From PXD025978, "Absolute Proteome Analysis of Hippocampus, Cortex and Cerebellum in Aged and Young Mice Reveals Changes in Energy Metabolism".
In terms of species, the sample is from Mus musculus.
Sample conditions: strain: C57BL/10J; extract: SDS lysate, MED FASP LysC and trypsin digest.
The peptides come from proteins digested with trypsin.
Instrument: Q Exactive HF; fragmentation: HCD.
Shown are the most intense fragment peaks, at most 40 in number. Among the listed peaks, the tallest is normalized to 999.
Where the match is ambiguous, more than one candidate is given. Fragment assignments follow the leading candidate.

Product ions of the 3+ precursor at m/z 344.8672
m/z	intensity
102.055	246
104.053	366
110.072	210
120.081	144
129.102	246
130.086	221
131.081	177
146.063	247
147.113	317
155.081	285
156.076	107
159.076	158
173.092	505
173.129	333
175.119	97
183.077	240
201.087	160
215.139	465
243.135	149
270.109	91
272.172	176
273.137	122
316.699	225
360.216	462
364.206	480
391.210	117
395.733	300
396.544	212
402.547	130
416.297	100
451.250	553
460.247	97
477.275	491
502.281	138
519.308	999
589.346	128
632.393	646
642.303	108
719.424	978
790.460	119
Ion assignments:
102.06 → imm. E
129.10 → y1-18
130.09 → y1-17
131.08 → int(AS-28)
147.11 → y1
159.08 → int(AS)
173.09 → int(EA-28)
183.08 → int(EA-18)
201.09 → int(EA)
215.14 → a2
243.14 → b2
316.70 → y5^2+
360.22 → y6^2+
395.73 → y7^2+
416.30 → y3
451.25 → y8-18^2+
502.28 → y4-17
519.31 → y4
632.39 → y5
719.42 → y6
790.46 → y7
Top hit: IEASLCRIK 99%
PTMs: none
Calculated monoisotopic mass: 1031.5798 Da
Precursor mass error: +0.0 ppm
Explained intensity: 65%
Cleavages seen: 6 of 8
Species: Mus musculus